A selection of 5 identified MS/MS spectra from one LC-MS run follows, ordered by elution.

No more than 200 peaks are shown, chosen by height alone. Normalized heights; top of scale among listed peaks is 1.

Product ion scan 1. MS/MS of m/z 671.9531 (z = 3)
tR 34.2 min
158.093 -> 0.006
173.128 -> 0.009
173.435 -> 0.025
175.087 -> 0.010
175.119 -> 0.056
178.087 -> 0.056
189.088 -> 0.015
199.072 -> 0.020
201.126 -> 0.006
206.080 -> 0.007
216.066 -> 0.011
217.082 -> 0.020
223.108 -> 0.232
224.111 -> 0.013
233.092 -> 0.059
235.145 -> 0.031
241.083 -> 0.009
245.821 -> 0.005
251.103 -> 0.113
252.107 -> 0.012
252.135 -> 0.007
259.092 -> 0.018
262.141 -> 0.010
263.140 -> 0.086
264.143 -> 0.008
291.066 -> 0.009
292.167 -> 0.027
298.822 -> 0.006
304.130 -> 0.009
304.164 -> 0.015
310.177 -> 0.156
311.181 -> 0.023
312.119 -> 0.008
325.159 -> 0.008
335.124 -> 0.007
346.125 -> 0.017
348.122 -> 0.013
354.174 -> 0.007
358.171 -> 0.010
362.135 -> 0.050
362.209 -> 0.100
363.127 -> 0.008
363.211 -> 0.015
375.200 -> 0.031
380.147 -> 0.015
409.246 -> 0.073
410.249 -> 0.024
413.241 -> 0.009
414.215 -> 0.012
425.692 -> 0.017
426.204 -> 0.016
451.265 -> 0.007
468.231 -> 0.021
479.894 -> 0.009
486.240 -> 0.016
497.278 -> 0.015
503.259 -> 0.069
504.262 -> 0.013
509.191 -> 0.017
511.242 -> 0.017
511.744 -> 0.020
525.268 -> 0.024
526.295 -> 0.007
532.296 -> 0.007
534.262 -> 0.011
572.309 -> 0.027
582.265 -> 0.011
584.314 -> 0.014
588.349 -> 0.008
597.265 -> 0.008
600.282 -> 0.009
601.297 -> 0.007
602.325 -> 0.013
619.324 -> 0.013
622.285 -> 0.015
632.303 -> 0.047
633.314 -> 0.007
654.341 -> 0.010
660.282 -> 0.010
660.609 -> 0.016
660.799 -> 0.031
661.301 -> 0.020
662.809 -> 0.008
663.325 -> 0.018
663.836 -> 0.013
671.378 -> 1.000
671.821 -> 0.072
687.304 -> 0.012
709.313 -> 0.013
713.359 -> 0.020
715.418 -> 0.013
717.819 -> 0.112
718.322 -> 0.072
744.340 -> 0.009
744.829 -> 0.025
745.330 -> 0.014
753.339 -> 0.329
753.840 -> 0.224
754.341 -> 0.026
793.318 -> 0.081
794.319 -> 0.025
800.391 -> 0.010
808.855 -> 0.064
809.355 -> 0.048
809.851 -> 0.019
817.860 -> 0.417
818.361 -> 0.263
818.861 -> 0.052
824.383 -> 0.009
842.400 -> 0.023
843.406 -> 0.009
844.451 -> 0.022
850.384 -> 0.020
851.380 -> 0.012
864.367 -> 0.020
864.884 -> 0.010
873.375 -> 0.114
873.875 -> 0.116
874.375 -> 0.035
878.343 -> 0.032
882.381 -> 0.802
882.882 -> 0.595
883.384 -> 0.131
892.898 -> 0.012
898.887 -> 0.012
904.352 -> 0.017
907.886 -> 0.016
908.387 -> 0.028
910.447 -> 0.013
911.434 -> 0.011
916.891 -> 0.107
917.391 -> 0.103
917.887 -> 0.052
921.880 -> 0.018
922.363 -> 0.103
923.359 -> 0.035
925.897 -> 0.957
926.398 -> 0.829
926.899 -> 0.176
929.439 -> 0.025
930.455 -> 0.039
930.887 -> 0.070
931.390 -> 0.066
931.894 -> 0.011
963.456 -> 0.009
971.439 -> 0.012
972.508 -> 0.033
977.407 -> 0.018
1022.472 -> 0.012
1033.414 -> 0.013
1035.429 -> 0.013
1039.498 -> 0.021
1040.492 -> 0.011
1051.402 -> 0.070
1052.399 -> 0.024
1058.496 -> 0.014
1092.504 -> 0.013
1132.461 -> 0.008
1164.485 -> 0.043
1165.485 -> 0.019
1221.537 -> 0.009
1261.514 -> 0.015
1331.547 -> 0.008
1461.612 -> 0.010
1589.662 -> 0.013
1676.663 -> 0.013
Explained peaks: y1-NH3 = 158.093 | y1 = 175.119 | internal SE-CO = 189.088 | internal SE-H2O = 199.072 | internal SE = 217.082 | a2 = 223.108 | a2 M+1 = 224.111 | b2-H2O = 233.092 | internal EE-H2O = 241.083 | b2 = 251.103 | b2 M+1 = 252.107 | y4^2+ = 252.135 | internal EE = 259.092 | internal EC[+58.0055] = 291.066 | y2 = 304.164 | internal SEE = 346.125 | y3-NH3 = 358.171 | b3-H2O = 362.135 | y3 = 375.200 | b3 = 380.147 | b7^2+ = 425.692 | y4 = 503.259 | y4 M+1 = 504.262 | b4 = 509.191 | y5 = 632.303 | y5 M+1 = 633.314 | y10^2+ = 660.799 | y10^2+ M+1 = 661.301 | y11-NH3^2+ = 709.313 | y11^2+ = 717.819 | y11^2+ M+1 = 718.322 | y12-H2O^2+ = 744.340 | y12-NH3^2+ = 744.829 | y12-NH3^2+ M+1 = 745.330 | y12^2+ = 753.339 | y12^2+ M+1 = 753.840 | y12^2+ M+2 = 754.341 | y6 = 793.318 | y6 M+1 = 794.319 | y13-H2O^2+ = 808.855 | y13-H2O^2+ M+1 = 809.355 | y13-H2O^2+ M+2 = 809.851 | y13^2+ = 817.860 | y13^2+ M+1 = 818.361 | y13^2+ M+2 = 818.861 | y14-H2O^2+ = 873.375 | y14-H2O^2+ M+1 = 873.875 | y14-H2O^2+ M+2 = 874.375 | y14^2+ = 882.381 | y14^2+ M+1 = 882.882 | y14^2+ M+2 = 883.384 | y7-H2O = 904.352 | y15-H2O^2+ = 916.891 | y15-H2O^2+ M+1 = 917.391 | y15-H2O^2+ M+2 = 917.887 | y7 = 922.363 | y7 M+1 = 923.359 | y15^2+ = 925.897 | y15^2+ M+1 = 926.398 | y15^2+ M+2 = 926.899 | b8 = 963.456 | y8 = 1051.402 | y8 M+1 = 1052.399 | b9 = 1092.504 | y9 = 1164.485 | y9 M+1 = 1165.485 | b10 = 1221.537
Peptide candidates:
- YSEEANRIEEC[+58.0055]EQAER (90%)
Source protein: ERO1-like protein alpha (Ero1a, Q8R180)
Position in protein: 120-135

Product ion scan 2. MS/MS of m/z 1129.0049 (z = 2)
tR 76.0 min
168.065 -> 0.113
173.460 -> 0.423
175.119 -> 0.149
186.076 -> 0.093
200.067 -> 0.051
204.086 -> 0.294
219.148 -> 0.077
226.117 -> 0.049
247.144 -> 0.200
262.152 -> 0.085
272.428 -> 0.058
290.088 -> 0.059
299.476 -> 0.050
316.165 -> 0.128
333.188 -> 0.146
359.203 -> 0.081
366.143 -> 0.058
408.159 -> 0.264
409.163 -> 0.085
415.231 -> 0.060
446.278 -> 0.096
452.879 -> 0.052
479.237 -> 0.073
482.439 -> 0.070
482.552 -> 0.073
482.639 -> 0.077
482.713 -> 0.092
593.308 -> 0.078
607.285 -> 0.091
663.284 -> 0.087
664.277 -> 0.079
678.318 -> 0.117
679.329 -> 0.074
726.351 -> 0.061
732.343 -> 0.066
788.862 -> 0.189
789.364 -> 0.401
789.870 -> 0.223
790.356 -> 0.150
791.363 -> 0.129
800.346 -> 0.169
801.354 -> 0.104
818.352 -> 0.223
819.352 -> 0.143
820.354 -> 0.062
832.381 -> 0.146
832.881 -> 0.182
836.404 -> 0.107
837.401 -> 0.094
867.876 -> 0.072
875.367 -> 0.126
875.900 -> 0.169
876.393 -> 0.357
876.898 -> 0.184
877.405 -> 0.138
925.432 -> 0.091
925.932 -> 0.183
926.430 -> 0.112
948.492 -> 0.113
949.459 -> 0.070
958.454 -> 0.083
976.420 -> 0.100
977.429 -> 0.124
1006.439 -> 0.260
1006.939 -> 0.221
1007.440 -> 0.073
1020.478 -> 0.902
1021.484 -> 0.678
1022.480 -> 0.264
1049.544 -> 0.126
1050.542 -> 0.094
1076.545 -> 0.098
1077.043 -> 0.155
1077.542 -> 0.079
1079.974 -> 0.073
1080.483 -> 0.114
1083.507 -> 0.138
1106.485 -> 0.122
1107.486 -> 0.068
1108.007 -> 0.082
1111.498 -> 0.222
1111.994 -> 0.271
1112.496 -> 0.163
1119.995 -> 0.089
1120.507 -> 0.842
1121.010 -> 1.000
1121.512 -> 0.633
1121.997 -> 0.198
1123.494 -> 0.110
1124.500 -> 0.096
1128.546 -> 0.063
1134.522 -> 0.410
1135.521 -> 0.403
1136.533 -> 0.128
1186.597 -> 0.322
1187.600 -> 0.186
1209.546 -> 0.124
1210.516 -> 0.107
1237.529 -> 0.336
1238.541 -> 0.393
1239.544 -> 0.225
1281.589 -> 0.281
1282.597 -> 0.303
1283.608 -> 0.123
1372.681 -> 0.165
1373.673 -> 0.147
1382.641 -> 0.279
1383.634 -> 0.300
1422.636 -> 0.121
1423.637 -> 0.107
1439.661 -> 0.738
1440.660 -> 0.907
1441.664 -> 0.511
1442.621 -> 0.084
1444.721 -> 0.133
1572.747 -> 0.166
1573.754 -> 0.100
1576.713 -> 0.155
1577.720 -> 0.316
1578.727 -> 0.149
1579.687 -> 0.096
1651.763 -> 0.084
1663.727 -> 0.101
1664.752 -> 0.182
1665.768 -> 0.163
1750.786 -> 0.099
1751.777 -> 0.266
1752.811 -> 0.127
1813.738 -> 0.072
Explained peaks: y1 = 175.119 | a2 = 219.148 | b2 = 247.144 | y2 = 262.152 | y3-NH3 = 316.165 | y3 = 333.188 | b3 = 408.159 | b3 M+1 = 409.163 | y4 = 446.278 | y5 = 607.285 | b6-H2O = 663.284 | y6 = 678.318 | y6 M+1 = 679.329 | y7-NH3 = 732.343 | y15^2+ = 788.862 | b15^2+ = 790.356 | b7-H2O = 800.346 | b7-H2O M+1 = 801.354 | b7 = 818.352 | b7 M+1 = 819.352 | b7 M+2 = 820.354 | y16^2+ = 832.381 | y16^2+ M+1 = 832.881 | y8 = 836.404 | y8 M+1 = 837.401 | b8 = 875.367 | y17^2+ = 875.900 | y18^2+ = 925.432 | y18^2+ M+1 = 925.932 | y18^2+ M+2 = 926.430 | b9 = 976.420 | y10 = 1020.478 | y10 M+1 = 1021.484 | y10 M+2 = 1022.480 | parent-H2O^2+ = 1119.995 | b10 = 1123.494 | b10 M+1 = 1124.500 | y11 = 1134.522 | y11 M+1 = 1135.521 | y11 M+2 = 1136.533 | a11 = 1209.546 | b11 = 1237.529 | b11 M+1 = 1238.541 | b11 M+2 = 1239.544 | y12 = 1281.589 | y12 M+1 = 1282.597 | y12 M+2 = 1283.608 | y13 = 1382.641 | y13 M+1 = 1383.634 | y14-NH3 = 1422.636 | y14-NH3 M+1 = 1423.637 | y14 = 1439.661 | y14 M+1 = 1440.660 | y14 M+2 = 1441.664 | y15 = 1576.713 | b15 = 1579.687 | y17 = 1750.786
Peptide candidates:
- VFC[+58.0055]VSSHGTFNPSSAAC[+58.0055]LASR (90%)
Source protein: Laminin subunit alpha-5 (Lama5, Q61001)
Position in protein: 1209-1229

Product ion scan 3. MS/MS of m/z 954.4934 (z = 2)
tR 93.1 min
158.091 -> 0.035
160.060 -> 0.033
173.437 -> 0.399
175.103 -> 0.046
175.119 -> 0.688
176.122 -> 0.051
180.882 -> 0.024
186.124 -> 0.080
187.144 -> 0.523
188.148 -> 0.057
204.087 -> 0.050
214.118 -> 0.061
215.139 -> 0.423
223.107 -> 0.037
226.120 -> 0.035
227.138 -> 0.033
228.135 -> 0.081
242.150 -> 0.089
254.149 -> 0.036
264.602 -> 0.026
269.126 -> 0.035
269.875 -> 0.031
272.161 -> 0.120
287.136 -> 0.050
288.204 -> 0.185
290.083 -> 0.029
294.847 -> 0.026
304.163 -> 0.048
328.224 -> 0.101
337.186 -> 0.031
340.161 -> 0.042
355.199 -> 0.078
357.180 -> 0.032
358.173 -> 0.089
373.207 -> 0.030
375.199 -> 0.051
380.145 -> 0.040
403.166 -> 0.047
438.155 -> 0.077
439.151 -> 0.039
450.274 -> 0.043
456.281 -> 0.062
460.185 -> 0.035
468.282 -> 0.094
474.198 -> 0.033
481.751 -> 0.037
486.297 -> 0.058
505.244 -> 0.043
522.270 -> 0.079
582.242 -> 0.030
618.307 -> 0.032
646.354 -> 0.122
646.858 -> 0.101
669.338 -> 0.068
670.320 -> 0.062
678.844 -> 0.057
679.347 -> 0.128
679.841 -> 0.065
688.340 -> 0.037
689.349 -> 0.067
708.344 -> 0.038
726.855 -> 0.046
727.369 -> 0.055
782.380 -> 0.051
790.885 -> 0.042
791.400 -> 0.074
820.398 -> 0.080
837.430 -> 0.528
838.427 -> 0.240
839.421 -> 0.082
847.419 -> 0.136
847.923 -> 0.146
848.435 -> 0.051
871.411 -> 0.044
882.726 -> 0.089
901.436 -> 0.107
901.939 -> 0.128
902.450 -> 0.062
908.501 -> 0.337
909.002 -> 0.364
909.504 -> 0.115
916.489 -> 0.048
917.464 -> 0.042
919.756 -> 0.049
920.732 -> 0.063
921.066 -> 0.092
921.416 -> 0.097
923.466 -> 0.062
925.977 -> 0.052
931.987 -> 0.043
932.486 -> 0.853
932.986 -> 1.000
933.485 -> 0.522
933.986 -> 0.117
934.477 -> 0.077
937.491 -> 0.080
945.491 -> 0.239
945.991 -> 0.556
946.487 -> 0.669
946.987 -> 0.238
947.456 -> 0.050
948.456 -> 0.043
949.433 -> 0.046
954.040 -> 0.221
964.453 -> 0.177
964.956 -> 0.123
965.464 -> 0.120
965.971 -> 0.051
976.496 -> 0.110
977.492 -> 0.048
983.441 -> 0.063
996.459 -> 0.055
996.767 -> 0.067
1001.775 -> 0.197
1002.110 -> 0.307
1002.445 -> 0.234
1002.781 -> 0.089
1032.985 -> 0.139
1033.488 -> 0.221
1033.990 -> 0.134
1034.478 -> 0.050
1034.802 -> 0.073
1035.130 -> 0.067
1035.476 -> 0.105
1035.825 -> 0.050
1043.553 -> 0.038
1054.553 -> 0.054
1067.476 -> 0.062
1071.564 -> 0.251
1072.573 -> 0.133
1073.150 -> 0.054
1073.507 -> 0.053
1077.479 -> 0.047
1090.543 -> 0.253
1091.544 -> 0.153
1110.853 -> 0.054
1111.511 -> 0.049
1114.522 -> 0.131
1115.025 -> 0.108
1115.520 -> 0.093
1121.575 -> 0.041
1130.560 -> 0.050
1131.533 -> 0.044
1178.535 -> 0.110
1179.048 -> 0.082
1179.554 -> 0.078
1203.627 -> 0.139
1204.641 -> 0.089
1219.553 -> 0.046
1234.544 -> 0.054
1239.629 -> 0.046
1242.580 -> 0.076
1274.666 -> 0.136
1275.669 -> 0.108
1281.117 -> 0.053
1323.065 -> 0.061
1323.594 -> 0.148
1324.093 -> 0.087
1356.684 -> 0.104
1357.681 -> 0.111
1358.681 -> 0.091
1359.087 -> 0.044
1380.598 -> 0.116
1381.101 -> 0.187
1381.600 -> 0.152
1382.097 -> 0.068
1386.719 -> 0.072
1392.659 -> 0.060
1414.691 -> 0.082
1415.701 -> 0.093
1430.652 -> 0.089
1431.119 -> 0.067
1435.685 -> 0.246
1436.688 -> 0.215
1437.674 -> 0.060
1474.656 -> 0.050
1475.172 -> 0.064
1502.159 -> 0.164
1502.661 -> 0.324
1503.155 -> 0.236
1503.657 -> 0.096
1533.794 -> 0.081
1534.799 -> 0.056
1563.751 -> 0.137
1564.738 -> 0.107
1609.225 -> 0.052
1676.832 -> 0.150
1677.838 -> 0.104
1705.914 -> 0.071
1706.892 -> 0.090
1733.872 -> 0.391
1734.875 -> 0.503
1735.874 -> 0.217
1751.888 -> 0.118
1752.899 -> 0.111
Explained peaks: y1-NH3 = 158.091 | y1 = 175.119 | y1 M+1 = 176.122 | a2 = 187.144 | a2 M+1 = 188.148 | b2 = 215.139 | internal LN = 228.135 | internal LQ = 242.150 | y2-NH3 = 287.136 | internal QC[+58.0055] = 290.083 | y2 = 304.163 | b3 = 328.224 | y3-NH3 = 358.173 | y3 = 375.199 | internal LQC[+58.0055] = 403.166 | b4 = 456.281 | internal C[+58.0055]ALN = 460.185 | internal LQC[+58.0055]A = 474.198 | y4-NH3 = 505.244 | y4 = 522.270 | y11^2+ = 646.354 | y11^2+ M+1 = 646.858 | y5 = 669.338 | b6-H2O = 670.320 | b6 = 688.340 | y12^2+ = 726.855 | y12^2+ M+1 = 727.369 | y13-NH3^2+ = 782.380 | y13^2+ = 790.885 | y13^2+ M+1 = 791.400 | y7-NH3 = 820.398 | y7 = 837.430 | y7 M+1 = 838.427 | y7 M+2 = 839.421 | y14^2+ = 847.419 | y14^2+ M+1 = 847.923 | y14^2+ M+2 = 848.435 | parent-H2O^2+ = 945.491 | parent-NH3^2+ = 945.991 | parent-NH3^2+ M+1 = 946.487 | parent-NH3^2+ M+2 = 946.987 | y8-NH3 = 976.496 | y8-NH3 M+1 = 977.492 | b9 = 1071.564 | b9 M+1 = 1072.573 | y9-NH3 = 1090.543 | y9-NH3 M+1 = 1091.544 | y10-NH3 = 1203.627 | y10-NH3 M+1 = 1204.641 | y11-NH3 = 1274.666 | y11-NH3 M+1 = 1275.669 | b12 = 1386.719 | y12-NH3 = 1435.685 | y12-NH3 M+1 = 1436.688 | y12-NH3 M+2 = 1437.674 | b13 = 1533.794 | b13 M+1 = 1534.799 | y13-NH3 = 1563.751 | y13-NH3 M+1 = 1564.738 | y14-NH3 = 1676.832 | y14-NH3 M+1 = 1677.838 | b15 = 1733.872 | b15 M+1 = 1734.875 | b15 M+2 = 1735.874
Peptide candidates:
- TILQC[+58.0055]ALNRPAFFAER (90%)
Source protein: Annexin A7 (Anxa7, Q07076)
Position in protein: 384-399

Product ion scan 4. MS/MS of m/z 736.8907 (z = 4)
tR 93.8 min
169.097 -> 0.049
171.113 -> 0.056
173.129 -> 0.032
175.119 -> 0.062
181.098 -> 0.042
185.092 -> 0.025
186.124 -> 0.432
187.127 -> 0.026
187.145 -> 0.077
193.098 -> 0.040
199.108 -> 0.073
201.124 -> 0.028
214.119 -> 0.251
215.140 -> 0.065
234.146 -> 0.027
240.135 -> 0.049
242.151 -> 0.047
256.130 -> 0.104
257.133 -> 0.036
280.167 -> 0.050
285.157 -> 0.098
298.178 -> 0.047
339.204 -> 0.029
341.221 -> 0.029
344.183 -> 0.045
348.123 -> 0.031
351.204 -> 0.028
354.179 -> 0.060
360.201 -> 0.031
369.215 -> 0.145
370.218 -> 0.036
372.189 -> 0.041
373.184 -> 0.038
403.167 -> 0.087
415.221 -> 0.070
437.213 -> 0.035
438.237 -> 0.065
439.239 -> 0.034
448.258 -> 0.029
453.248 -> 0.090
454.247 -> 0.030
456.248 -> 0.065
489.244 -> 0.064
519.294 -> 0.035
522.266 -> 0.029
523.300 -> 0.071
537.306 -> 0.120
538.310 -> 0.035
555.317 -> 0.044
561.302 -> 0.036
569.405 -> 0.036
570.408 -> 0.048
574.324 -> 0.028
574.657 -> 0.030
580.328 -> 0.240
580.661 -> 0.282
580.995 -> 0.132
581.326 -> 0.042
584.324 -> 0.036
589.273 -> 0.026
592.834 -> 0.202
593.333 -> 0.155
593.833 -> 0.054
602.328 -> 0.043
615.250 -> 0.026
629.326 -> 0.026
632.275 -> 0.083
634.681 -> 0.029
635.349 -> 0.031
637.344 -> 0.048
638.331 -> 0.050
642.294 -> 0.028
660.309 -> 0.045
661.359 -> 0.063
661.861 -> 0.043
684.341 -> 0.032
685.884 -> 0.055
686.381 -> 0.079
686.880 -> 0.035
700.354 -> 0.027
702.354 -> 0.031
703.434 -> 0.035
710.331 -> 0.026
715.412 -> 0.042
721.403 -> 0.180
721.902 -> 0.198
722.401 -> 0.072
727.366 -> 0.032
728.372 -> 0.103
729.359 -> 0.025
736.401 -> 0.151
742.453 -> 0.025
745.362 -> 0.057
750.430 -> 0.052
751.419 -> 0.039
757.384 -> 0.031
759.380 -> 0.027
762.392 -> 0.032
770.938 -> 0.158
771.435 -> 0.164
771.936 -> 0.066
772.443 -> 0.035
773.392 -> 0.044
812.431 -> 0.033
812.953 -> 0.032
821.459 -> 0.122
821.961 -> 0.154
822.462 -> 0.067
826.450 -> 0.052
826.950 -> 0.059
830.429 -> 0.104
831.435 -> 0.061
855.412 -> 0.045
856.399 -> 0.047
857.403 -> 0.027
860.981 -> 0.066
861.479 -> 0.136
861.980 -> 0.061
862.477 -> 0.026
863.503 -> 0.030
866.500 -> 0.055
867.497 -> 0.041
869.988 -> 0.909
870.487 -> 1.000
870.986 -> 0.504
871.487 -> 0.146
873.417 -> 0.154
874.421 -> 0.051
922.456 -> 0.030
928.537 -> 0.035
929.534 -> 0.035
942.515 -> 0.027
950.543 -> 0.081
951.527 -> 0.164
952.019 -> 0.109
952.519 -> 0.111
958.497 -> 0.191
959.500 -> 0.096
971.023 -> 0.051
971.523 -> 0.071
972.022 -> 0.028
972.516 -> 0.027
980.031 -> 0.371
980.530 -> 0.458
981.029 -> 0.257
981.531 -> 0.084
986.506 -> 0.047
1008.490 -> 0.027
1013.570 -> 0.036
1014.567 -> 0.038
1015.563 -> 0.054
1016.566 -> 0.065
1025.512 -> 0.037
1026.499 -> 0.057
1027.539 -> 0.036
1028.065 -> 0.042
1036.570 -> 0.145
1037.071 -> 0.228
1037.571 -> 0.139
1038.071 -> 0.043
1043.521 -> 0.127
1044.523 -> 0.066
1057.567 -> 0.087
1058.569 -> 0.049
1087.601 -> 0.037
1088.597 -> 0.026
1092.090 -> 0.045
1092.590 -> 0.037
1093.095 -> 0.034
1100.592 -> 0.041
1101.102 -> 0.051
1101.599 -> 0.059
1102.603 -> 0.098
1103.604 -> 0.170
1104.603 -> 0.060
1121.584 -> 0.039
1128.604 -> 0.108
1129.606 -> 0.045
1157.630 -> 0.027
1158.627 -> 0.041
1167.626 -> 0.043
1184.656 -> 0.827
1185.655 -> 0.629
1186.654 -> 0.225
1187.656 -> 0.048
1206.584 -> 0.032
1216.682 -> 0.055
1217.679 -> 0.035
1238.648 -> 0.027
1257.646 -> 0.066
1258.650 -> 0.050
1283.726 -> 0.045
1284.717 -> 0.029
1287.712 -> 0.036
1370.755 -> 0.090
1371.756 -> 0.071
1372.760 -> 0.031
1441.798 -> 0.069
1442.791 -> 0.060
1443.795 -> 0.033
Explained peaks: internal VA = 171.113 | internal TV-CO = 173.129 | y1 = 175.119 | internal PT-H2O = 181.098 | a2 = 186.124 | a2 M+1 = 187.127 | internal PT = 199.108 | internal TV = 201.124 | b2 = 214.119 | internal LQ = 242.151 | internal PTV-H2O = 280.167 | b3 = 285.157 | internal PTV = 298.178 | internal IIN = 341.221 | internal SVC[+58.0055] = 348.123 | b4-H2O = 354.179 | internal PTVA = 369.215 | internal PTVA M+1 = 370.218 | b4 = 372.189 | internal C[+58.0055]LQ = 403.167 | b5-H2O = 453.248 | b5-H2O M+1 = 454.247 | internal PTVAS = 456.248 | y4 = 523.300 | internal PTVASV = 555.317 | y16^3+ = 580.328 | y16^3+ M+1 = 580.661 | y16^3+ M+2 = 580.995 | y16^3+ M+3 = 581.326 | y10-NH3^2+ = 584.324 | y10^2+ = 592.834 | y10^2+ M+1 = 593.333 | y10^2+ M+2 = 593.833 | b6-NH3 = 615.250 | b6 = 632.275 | y17^3+ = 634.681 | y5 = 637.344 | y12^2+ = 685.884 | y12^2+ M+1 = 686.381 | y12^2+ M+2 = 686.880 | y13^2+ = 721.403 | y13^2+ M+1 = 721.902 | y13^2+ M+2 = 722.401 | b7 = 745.362 | y6 = 750.430 | y14^2+ = 770.938 | y14^2+ M+1 = 771.435 | y14^2+ M+2 = 771.936 | y14^2+ M+3 = 772.443 | y15-NH3^2+ = 812.953 | y15^2+ = 821.459 | y15^2+ M+1 = 821.961 | y15^2+ M+2 = 822.462 | b8-H2O = 855.412 | b8-NH3 = 856.399 | b8-NH3 M+1 = 857.403 | y16-H2O^2+ = 860.981 | y16-NH3^2+ = 861.479 | y16-NH3^2+ M+1 = 861.980 | y16-NH3^2+ M+2 = 862.477 | y7 = 863.503 | y16^2+ = 869.988 | y16^2+ M+1 = 870.487 | y16^2+ M+2 = 870.986 | y16^2+ M+3 = 871.487 | b8 = 873.417 | b8 M+1 = 874.421 | y17-H2O^2+ = 942.515 | y8 = 950.543 | y17^2+ = 951.527 | y17^2+ M+1 = 952.019 | y17^2+ M+2 = 952.519 | y18-H2O^2+ = 971.023 | y18-NH3^2+ = 971.523 | y18-NH3^2+ M+1 = 972.022 | y18-NH3^2+ M+2 = 972.516 | y18^2+ = 980.031 | y18^2+ M+1 = 980.530 | y18^2+ M+2 = 981.029 | y18^2+ M+3 = 981.531 | b9 = 986.506 | b10-H2O = 1025.512 | b10-NH3 = 1026.499 | y19-NH3^2+ = 1028.065 | y19^2+ = 1036.570 | y19^2+ M+1 = 1037.071 | y19^2+ M+2 = 1037.571 | y19^2+ M+3 = 1038.071 | b10 = 1043.521 | b10 M+1 = 1044.523 | y9 = 1087.601 | y9 M+1 = 1088.597 | y20-NH3^2+ = 1092.090 | y20-NH3^2+ M+1 = 1092.590 | y20-NH3^2+ M+2 = 1093.095 | y20^2+ = 1100.592 | y20^2+ M+1 = 1101.102 | y20^2+ M+2 = 1101.599 | y10-NH3 = 1167.626 | y10 = 1184.656 | y10 M+1 = 1185.655 | y10 M+2 = 1186.654 | y10 M+3 = 1187.656 | b11 = 1206.584 | y11 = 1283.726 | y11 M+1 = 1284.717 | y12 = 1370.755 | y12 M+1 = 1371.756 | y12 M+2 = 1372.760 | y13 = 1441.798 | y13 M+1 = 1442.791 | y13 M+2 = 1443.795
Peptide candidates:
- NVASVC[+58.0055]LQIGYPTVASVPHSIINGYKR (90%)
Source protein: Large ribosomal subunit protein uL10 (Rplp0, P14869)
Position in protein: 221-247
Probable second peptide in the scan: TLEAVQDLLEQGR (2+, m/z 736.39): b2 = 215.140 | b3 = 344.183 | y3 = 360.201 | b4 = 415.221 | y4 = 489.244 | y5 = 602.328 | y6 = 715.412 | b7 = 757.384 | y7 = 830.429 | y8 = 958.497 | y9 = 1057.567 | y10 = 1128.604 | y11 = 1257.646

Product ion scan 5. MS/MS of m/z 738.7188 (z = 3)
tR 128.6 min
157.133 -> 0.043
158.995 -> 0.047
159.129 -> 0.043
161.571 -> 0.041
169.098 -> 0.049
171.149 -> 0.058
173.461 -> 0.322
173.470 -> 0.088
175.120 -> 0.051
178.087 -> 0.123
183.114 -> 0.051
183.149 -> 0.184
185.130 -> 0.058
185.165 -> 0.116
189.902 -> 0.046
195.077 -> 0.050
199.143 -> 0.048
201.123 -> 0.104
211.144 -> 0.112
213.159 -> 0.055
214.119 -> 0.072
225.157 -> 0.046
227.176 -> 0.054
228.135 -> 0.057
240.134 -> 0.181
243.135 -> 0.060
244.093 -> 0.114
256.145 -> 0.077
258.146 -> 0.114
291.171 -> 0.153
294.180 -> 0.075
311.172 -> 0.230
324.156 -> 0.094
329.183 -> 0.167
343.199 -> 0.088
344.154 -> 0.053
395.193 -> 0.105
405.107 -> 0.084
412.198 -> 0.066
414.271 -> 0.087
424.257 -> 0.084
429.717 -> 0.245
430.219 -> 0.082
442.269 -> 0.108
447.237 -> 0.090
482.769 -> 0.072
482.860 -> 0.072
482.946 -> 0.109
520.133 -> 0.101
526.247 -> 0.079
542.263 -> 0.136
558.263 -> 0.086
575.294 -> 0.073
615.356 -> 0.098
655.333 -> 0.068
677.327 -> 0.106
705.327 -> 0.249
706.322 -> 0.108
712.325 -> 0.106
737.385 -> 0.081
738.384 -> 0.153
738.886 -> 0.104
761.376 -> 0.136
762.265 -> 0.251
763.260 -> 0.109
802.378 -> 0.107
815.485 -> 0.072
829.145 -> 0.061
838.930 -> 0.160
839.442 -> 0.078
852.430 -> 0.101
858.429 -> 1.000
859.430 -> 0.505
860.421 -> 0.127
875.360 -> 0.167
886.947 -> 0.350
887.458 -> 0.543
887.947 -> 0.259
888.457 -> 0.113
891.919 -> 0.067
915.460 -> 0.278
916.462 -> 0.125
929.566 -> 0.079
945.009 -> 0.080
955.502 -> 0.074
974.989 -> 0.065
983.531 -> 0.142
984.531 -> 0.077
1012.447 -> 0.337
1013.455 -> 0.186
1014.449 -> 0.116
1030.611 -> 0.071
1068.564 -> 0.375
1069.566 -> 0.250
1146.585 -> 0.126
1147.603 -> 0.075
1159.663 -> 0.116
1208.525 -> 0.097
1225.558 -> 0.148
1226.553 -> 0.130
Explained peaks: b3-H2O = 240.134 | b3 = 258.146 | b4-H2O = 311.172 | internal PPE = 324.156 | b4 = 329.183 | internal PPEA = 395.193 | internal PWQ = 412.198 | a5 = 414.271 | b5-H2O = 424.257 | y6^2+ = 429.717 | y6^2+ M+1 = 430.219 | b5 = 442.269 | y3 = 447.237 | internal PWQN = 526.247 | internal PPEAF = 542.263 | y4-NH3 = 558.263 | y4 = 575.294 | internal PPEAFY = 705.327 | internal PPEAFY M+1 = 706.322 | internal PWQNW = 712.325 | y5 = 761.376 | y6 = 858.429 | y6 M+1 = 859.430 | y6 M+2 = 860.421 | y14^2+ = 886.947 | y14^2+ M+1 = 887.458 | y14^2+ M+2 = 887.947 | y14^2+ M+3 = 888.457 | b10 = 983.531 | b10 M+1 = 984.531 | y8 = 1068.564 | y8 M+1 = 1069.566 | b11 = 1146.585 | b11 M+1 = 1147.603
Peptide candidates:
- GVTALPPEAFYPIPWQNWK (99%)
Elemental formula: C109H152N24O26
Calculated mass: 2213.1310 Da
Source protein: Lactosylceramide 4-alpha-galactosyltransferase (A4galt, Q67BJ4)
Position in protein: 281-299
Order not fixed by the main ion series: G1-T3, P6-F10, P12-I13, N17-K19

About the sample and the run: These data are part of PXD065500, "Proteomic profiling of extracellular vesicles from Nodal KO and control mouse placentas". The analysed material came from Mus musculus. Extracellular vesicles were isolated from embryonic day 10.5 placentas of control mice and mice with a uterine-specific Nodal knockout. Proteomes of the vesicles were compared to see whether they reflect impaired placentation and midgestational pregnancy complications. EVs from digested placenta isolated by size exclusion chromatography; proteins stacked in SDS-PAGE gel band, reduced, alkylated, trypsin digested; nanoLC EASY-Spray C18, 3 h gradient, Orbitrap Fusion, HCD. Conditions of this sample: material: placental extracellular vesicles; time: embryonic day 10.5; extract: size exclusion chromatography EVs, gel band. Digestion of the proteins employed trypsin. Source instrument: Orbitrap Fusion.